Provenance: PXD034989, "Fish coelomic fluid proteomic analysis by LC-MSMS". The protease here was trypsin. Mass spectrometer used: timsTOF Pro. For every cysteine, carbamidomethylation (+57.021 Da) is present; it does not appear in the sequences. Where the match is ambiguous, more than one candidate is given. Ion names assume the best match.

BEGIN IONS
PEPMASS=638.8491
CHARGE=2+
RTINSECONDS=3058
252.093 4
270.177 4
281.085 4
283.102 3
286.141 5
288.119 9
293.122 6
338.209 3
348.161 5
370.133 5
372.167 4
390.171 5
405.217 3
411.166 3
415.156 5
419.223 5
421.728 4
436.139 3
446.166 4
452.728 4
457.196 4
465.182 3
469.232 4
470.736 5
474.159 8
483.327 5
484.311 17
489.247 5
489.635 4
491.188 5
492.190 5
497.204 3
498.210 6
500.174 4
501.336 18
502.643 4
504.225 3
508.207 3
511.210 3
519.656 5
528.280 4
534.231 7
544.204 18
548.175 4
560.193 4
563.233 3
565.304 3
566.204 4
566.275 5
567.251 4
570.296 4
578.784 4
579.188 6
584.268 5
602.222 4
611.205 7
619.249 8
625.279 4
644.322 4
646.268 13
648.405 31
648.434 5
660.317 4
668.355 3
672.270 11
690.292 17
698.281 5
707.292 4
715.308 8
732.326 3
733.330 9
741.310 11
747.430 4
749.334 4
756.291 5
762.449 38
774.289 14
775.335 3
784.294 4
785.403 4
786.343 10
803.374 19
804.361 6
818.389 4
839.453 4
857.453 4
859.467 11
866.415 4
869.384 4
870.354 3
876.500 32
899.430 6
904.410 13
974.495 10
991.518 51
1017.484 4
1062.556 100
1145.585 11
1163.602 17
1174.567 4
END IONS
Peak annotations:
501.336: y4
648.405: y5 +F
762.449: y6 +N
876.500: y7 +N
991.518: y8 +D
1062.556: y9 +A
1163.602: y10 +T
904.410: b8
483.327: y4-H2O
484.311: y4-NH3
859.467: y7-NH3
974.495: y8-NH3
1145.585: y10-H2O
288.119: int(TAD)
415.156: int(ADNN)
491.188: int(DNNF)
Interpretation: LTADNNFQIIK
Chance of being right: 99%
Modified residues: none | Molecular formula: C57H93N15O18 | Calculated mass: 1275.6823 Da | Intensity explained: 45% | Bonds covered: 8 of 10 | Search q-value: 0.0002 | Order not fixed by the main ion series: I9-K11